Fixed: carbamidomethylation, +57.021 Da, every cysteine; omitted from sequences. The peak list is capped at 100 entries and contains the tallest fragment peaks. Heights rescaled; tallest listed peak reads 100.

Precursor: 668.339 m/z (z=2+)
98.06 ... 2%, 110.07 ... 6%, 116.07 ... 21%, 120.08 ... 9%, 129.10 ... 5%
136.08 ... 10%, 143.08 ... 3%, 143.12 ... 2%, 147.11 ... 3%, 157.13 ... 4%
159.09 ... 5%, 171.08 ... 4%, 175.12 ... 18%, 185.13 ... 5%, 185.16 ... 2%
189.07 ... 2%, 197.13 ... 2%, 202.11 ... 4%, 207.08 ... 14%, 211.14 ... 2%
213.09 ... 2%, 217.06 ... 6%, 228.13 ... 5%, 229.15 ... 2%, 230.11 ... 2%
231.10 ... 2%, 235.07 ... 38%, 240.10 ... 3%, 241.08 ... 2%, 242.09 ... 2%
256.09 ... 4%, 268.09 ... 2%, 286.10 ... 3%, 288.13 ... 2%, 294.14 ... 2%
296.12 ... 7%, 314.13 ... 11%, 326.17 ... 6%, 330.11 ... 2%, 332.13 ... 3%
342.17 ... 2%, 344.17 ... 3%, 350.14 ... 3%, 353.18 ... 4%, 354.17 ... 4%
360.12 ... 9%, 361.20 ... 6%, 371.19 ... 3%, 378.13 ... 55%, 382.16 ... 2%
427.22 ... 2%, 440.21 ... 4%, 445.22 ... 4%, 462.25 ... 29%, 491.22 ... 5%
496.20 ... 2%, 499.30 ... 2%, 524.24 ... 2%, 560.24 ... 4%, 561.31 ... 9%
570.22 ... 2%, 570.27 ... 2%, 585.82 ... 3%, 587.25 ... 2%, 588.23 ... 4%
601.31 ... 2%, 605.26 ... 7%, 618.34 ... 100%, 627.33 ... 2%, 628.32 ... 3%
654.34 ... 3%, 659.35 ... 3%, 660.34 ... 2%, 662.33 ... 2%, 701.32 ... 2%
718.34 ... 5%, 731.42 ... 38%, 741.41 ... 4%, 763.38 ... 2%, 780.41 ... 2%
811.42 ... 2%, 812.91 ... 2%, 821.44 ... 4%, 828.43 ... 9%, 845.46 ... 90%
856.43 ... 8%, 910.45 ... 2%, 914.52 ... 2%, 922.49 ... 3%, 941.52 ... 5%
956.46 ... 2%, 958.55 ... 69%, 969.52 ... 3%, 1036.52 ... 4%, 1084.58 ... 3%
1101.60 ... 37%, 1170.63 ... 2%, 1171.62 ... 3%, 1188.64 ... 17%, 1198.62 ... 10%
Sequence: M(ox)SE(me)LNIGVTWR
P(correct): 0.90
Formula: C58H94N16O18S | Monoisotopic mass: 1334.6653 Da | Explained intensity: 76% | Bond coverage: 10 of 10 | Order taken from the database: none
Labelled peaks: 159.09 -> imm. W | 171.08 -> b2-CH4SO+ | 175.12 -> y1+ | 207.08 -> a2+ | 213.09 -> SE(me)-H2O internal | 217.06 -> b2-H2O+ | 228.13 -> LN internal | 231.10 -> SE(me) internal | 235.07 -> b2+ | 288.13 -> TW internal | 314.13 -> b3-CH4SO+ | 344.17 -> y2-NH3+ | 350.14 -> a3+ | 353.18 -> E(me)LN-H2O internal | 360.12 -> b3-H2O+ | 361.20 -> y2+ | 371.19 -> E(me)LN internal | 378.13 -> b3+ | 427.22 -> b4-CH4SO+ | 445.22 -> y3-NH3+ | 462.25 -> y3+ | 491.22 -> b4+ | 561.31 -> y4+ | 585.82 -> y10-H2O++ | 587.25 -> b5-H2O+ | 588.23 -> b5-NH3+ | 601.31 -> y5-NH3+ | 605.26 -> b5+ | 618.34 -> y5+ | 654.34 -> b6-CH4SO+ | 701.32 -> b6-NH3+ | 718.34 -> b6+ | 731.42 -> y6+ | 828.43 -> y7-NH3+ | 845.46 -> y7+ | 941.52 -> y8-NH3+ | 958.55 -> y8+ | 1084.58 -> y9-NH3+ | 1101.60 -> y9+ | 1170.63 -> y10-H2O+ | 1171.62 -> y10-H2O+ isotope | 1188.64 -> y10+

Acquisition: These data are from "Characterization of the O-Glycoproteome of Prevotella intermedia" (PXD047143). Organism of origin: Prevotella intermedia ATCC 25611 = DSM 20706. Sample conditions: strain: ATCC 25611. Enzymatic digestion was performed using trypsin. Which instrument? Orbitrap Fusion Lumos.